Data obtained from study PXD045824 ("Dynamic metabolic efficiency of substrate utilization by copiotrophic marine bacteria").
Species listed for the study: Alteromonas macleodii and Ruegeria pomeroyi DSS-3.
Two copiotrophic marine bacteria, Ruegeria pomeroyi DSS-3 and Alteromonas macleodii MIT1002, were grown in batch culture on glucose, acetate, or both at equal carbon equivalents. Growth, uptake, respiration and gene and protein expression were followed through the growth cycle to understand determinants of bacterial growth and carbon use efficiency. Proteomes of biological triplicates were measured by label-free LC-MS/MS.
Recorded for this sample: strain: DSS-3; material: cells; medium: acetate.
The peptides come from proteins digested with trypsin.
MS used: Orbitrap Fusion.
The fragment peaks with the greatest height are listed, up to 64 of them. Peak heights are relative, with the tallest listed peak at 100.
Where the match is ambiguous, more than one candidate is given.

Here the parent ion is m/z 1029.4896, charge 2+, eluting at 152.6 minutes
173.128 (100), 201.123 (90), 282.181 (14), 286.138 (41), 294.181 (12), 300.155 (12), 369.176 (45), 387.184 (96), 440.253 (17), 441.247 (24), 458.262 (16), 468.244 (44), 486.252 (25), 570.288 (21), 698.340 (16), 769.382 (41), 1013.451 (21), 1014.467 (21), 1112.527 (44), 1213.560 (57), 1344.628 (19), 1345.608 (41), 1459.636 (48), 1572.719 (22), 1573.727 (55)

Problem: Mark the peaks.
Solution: 294.181 y2+ +FK | 441.247 y3+ +F | 570.288 y4+ +E | 698.340 y5+ +Q | 769.382 y6+ +A | 1013.451 y8+ +ED | 1112.527 y9+ +V | 1213.560 y10+ +T | 1459.636 y12+ +DM | 1572.719 y13+ +L | 201.123 b2+ +SI | 387.184 b4+ +AD | 486.252 b5+ +V | 369.176 b4-H2O+ | 468.244 b5-H2O+ | 173.128 a2+ | 458.262 a5+ | 286.138 internal ADV | 300.155 internal IAD

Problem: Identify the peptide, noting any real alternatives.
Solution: SIADVLDMTVEDAQEFFK, probability 0.99